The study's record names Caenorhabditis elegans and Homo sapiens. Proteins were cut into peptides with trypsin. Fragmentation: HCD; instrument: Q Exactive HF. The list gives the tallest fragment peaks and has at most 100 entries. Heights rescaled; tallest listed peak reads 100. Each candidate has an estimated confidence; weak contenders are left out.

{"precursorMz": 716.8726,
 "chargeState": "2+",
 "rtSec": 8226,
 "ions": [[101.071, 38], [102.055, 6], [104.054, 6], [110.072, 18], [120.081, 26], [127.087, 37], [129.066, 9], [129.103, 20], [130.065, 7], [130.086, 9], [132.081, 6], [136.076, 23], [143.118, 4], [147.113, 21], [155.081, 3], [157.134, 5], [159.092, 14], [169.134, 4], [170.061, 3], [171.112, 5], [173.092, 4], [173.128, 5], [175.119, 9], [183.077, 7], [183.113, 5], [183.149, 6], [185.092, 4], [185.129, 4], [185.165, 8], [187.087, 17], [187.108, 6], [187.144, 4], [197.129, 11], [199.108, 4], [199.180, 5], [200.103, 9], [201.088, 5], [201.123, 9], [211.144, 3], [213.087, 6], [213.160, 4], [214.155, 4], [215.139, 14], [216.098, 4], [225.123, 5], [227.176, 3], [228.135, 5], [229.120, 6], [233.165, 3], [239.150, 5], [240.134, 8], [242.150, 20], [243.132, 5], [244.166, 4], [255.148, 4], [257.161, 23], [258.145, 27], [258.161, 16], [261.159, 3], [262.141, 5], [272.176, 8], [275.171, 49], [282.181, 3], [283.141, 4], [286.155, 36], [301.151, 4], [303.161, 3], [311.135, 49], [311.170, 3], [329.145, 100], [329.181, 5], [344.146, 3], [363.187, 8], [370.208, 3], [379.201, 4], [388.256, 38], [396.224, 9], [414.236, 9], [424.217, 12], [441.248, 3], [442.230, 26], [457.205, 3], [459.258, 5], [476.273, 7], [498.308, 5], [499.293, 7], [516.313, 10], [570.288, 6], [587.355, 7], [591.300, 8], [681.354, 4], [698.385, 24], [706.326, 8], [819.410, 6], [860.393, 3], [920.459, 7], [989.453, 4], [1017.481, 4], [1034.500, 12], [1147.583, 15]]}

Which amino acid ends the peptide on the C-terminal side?
Lysine [K].

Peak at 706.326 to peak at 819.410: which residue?
The spacing comes out at 113.084. That corresponds to leucine or isoleucine (L/I), residue mass 113.084.

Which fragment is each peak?
b_2 at 286.155, y_1 at 147.113, y_1-H2O at 129.103, a_2 at 258.161, y_10 at 1147.583, imm. W at 159.092, y_9 at 1034.500, y_1-NH3 at 130.086, y_3 at 363.187, y_6 at 706.326, y_5 at 591.300, y_8 at 920.459, y_4 at 476.273, y_7 at 819.410, y_2 at 262.141, y_9-NH3 at 1017.481

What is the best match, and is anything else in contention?
VWLNTLDDLTDK
Posterior probability: 99%